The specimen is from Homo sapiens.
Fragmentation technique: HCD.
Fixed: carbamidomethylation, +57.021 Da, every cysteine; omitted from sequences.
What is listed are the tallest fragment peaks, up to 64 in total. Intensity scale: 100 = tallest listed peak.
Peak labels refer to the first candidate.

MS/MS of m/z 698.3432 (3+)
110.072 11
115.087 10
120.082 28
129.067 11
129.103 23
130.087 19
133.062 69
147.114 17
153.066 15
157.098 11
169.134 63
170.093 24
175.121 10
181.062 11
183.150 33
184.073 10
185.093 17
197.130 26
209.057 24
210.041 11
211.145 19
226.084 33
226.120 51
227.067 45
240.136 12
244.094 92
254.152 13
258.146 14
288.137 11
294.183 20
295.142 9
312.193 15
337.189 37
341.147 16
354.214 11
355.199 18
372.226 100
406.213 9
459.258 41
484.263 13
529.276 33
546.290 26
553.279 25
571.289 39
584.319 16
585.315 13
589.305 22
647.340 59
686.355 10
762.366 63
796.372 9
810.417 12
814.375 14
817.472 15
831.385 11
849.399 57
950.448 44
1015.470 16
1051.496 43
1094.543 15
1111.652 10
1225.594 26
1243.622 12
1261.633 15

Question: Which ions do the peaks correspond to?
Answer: y1 +K = 147.114; y3 +PQ = 372.226; y4 +S = 459.258; y5 +S = 546.290; y6 +T = 647.340; y7 +D = 762.366; y8 +S = 849.399; y9 +T = 950.448; y10 +T = 1051.496; y12 +PL = 1261.633; b2 +DQ = 244.094; b3 +P = 341.147; y1-H2O = 129.103; y1-NH3 = 130.087; y2-NH3 = 258.146; y3-H2O = 354.214; y3-NH3 = 355.199; y8-H2O = 831.385; y12-H2O = 1243.622; b2-H2O = 226.084; b2-NH3 = 227.067; b8-H2O = 814.375; VG internal = 157.098; PV-CO internal = 169.134; PL-CO internal = 183.150; SP internal = 185.093; PV internal = 197.130; PL internal = 211.145; QP internal = 226.120; PVG internal = 254.152; PLT-H2O internal = 294.183; PLT internal = 312.193; PVGTFS internal = 589.305; immonium F = 120.082

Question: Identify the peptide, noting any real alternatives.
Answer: DQPVGTFSPLTTSDTSSPQK [very high, 99%]

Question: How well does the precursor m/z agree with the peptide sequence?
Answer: The computed m/z is 698.3393; the error is therefore +5.6 ppm.